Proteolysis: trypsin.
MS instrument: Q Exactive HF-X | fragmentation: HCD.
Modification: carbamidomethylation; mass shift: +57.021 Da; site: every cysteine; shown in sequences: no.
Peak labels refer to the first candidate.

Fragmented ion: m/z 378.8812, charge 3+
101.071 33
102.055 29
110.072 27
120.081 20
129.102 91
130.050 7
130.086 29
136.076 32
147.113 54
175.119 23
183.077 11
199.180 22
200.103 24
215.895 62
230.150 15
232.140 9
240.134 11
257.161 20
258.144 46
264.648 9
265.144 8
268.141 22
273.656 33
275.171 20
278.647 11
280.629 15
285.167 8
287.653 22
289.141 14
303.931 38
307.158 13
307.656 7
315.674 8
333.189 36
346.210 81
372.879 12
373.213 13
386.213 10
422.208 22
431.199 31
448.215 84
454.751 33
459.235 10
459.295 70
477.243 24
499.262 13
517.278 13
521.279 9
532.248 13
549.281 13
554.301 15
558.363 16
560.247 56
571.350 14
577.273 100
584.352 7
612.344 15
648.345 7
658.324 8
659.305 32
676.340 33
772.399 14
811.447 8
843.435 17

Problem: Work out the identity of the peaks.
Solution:
ion	m/z
y1 +K	147.11
y2 +Q	275.17
y3 +A	346.21
y4 +L	459.30
y4²⁺	230.15
y5 +V	558.36
b2 +QR	285.17
b4 +YE	577.27
b4²⁺	289.14
b5 +V	676.34
y1-H2O	129.10
y1-NH3	130.09
y2-H2O	257.16
y2-NH3	258.14
b2-NH3	268.14
b3-NH3	431.20
b4-NH3	560.25
b4-NH3²⁺	280.63
b5-H2O	658.32
b5-NH3	659.31
b6-NH3	772.40
b6-H2O²⁺	386.21
b7-NH3	843.44
a1	101.07
a4	549.28
a5	648.35
parent-H2O³⁺	372.88
internal AQ	200.10
imm(E)	102.06
imm(Y)	136.08
parent-H2O³⁺ 13C	373.21

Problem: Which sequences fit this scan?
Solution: {"QRYEVLAQK": 0.99}

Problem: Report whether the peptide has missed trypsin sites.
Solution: 1, after R2.

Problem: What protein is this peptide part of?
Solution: Keratin, type I cytoskeletal 20 (Krt20, Q9D312), residues 251 to 259.

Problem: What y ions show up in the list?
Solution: y1, y2, y3, y4 and y5.